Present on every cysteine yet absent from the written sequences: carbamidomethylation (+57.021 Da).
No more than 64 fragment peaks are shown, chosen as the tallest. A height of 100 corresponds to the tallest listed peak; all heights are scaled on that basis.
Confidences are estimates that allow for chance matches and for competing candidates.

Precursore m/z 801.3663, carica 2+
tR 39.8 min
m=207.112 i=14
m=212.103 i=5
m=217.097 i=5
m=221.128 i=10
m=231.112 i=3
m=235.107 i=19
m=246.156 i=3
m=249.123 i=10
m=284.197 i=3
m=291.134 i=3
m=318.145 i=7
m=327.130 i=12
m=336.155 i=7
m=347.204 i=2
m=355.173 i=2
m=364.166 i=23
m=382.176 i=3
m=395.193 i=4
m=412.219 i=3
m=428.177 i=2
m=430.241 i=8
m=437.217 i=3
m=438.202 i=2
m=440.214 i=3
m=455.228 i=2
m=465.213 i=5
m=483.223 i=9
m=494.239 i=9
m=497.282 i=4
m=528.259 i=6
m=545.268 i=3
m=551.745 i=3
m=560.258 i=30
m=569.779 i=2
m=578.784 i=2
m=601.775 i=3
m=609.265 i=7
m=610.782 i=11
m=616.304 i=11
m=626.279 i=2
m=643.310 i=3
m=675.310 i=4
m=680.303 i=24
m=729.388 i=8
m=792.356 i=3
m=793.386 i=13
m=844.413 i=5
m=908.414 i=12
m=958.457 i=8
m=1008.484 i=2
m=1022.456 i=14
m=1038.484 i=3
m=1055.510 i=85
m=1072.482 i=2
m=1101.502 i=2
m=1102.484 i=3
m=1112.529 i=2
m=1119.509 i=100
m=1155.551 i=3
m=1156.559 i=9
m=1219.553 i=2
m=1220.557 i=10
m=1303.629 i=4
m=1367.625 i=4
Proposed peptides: {"FSFTPNDIADM(+15.99)TAR": 0.99}
Mods: oxidation on M11
Monoisotopic mass: 1600.7192 Da
Mass error: -0.7 ppm
Matched intensity: 93%
Cleavages seen: 11 of 13
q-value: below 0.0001
Measured neutral mass: 1600.718 Da
Residues whose order the peaks leave open: F1-S2, A13-R14
Annotated peaks:
207.112: a2
212.103: internal-PN
217.097: b2-H2O
221.128: internal-FT-CO
231.112: internal-FT-H2O
235.107: b2
246.156: y2
249.123: internal-FT
318.145: internal-SFT-H2O
327.130: internal-PND
336.155: internal-SFT
347.204: y3
364.166: b3-H2O
382.176: b3
428.177: internal-TPND
430.241: y4-CH4SO
440.214: internal-PNDI
455.228: a4
465.213: b4-H2O
483.223: b4
494.239: y4
528.259: y10-CH4SO++
545.268: y5-CH4SO
551.745: y10-NH3++
560.258: y10++
578.784: y11-CH4SO++
601.775: y11-H2O++
609.265: y5
610.782: y11++
616.304: y6-CH4SO
626.279: internal-PNDIAD
675.310: y12-H2O++
680.303: y6
729.388: y7-CH4SO
792.356: precursor-H2O++
793.386: y7
844.413: y8-CH4SO
908.414: y8
958.457: y9-CH4SO
1022.456: y9
1055.510: y10-CH4SO
1101.502: y10-H2O
1102.484: y10-NH3
1119.509: y10
1156.559: y11-CH4SO
1220.557: y11
1303.629: y12-CH4SO
1367.625: y12

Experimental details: The biological material was derived from Thermochaetoides thermophila. Experimental condition: material: purified mitochondrial complex I. Peptides were produced with trypsin as the protease. Fragment spectra were generated by HCD and measured on Orbitrap Fusion Lumos.